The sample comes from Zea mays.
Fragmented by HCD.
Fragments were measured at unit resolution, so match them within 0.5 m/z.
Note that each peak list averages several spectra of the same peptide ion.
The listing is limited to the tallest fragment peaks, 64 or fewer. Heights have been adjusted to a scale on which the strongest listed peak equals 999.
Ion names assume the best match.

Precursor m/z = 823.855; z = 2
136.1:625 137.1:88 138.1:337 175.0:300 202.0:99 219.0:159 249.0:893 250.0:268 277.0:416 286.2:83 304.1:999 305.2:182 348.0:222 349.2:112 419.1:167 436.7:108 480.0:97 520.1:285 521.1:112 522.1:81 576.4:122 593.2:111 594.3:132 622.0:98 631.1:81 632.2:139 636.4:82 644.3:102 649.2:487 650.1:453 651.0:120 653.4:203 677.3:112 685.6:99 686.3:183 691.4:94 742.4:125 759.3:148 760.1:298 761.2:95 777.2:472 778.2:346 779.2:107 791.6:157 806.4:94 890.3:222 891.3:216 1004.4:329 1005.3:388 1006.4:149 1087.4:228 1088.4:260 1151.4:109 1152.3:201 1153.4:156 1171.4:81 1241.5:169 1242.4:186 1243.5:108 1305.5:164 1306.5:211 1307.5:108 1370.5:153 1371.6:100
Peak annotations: y1 +R = 175.0; y2 +E = 304.1; y3 +D = 419.1; y4 +T = 520.1; y5 +E = 649.2; y6 +Q = 777.2; y7 +L = 890.3; y8 +N[Deamidated] = 1005.3; y9 +M[Oxidation] = 1152.3; y11 +AM[Oxidation] = 1370.5; y12^2 +I = 742.4; b2 +YI = 277.0; b3 +A = 348.0; y5-NH3 = 632.2; a2 = 249.0; y4+i = 521.1; y8+i = 1006.4; y9+i = 1153.4; y11+i = 1371.6
ID: YIAM[Oxidation]M[Oxidation]N[Deamidated]LQETDER (80%); else YIAM[Oxidation]M[Oxidation]NLQ[Deamidated]ETDER (20%)